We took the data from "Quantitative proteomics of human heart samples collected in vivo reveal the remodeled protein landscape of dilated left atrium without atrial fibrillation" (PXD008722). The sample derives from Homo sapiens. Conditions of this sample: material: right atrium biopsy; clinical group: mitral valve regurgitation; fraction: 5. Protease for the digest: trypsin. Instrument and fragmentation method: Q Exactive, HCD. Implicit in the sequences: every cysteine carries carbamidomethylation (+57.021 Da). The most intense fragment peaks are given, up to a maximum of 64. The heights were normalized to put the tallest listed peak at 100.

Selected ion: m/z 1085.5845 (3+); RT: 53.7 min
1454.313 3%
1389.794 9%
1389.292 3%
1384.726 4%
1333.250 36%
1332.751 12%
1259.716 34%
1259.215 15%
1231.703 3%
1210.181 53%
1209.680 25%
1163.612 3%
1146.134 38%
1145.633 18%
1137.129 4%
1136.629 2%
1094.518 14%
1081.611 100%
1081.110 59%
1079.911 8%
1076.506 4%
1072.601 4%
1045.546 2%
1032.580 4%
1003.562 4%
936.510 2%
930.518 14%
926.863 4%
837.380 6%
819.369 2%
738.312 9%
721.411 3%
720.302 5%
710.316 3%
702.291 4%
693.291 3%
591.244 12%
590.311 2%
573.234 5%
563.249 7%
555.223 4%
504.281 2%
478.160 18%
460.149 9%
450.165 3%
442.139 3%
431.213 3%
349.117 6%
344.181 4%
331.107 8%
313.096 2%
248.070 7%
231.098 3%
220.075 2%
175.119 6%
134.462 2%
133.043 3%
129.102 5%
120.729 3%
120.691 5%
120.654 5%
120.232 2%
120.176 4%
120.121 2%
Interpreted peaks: y1 +R at 175.119; y5 at 590.311; y8 +QLV at 930.518; y9 +D at 1045.546; y12 +PLE at 1384.726; y18^2+ at 1032.580; y19^2+ +P at 1081.110; y20^2+ +E at 1145.633; y21^2+ +K at 1209.680; y22^2+ +V at 1259.215; y23^2+ +F at 1332.751; y24^2+ +L at 1389.292; b2 +CS at 248.070; b3 +T at 349.117; b4 +E at 478.160; b5 +L at 591.244; b6 +F at 738.312; b7 +V at 837.380; b9 +KE at 1094.518; y19-NH3^2+ at 1072.601; y20-H2O^2+ at 1136.629; y20-NH3^2+ at 1137.129; b3-H2O at 331.107; b4-H2O at 460.149; b5-H2O at 573.234; b6-H2O at 720.302; b7-H2O at 819.369; b9-H2O at 1076.506; a1 at 133.043; a2 at 220.075; a4 at 450.165; a5 at 563.249; a6 at 710.316; prec-NH3^3+ at 1079.911; int(TE) at 231.098; int(TEL) at 344.181; int(STEL) at 431.213; int(FVKE) at 504.281; y19^2+ M+1 at 1081.611; y20^2+ M+1 at 1146.134; y21^2+ M+1 at 1210.181; y22^2+ M+1 at 1259.716; y23^2+ M+1 at 1333.250; y24^2+ M+1 at 1389.794
Peptide: CSTELFVKEPPVLITRPLEDQLVMVGQR (0.99)
Mods: only the fixed ones; Precursor mass error: +3.5 ppm; Explained intensity: 90%; Bonds covered: 14 of 27; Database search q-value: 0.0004; Protein: Myosin-binding protein C, cardiac-type (MYBPC3, Q14896); Protein positions: 443-470; Taxon: Homo sapiens; Neutral mass: 3253.732 Da; Stretches of unproven order: C1-S2, P11-R16, P17-E19, Q21-V23, M24-Q27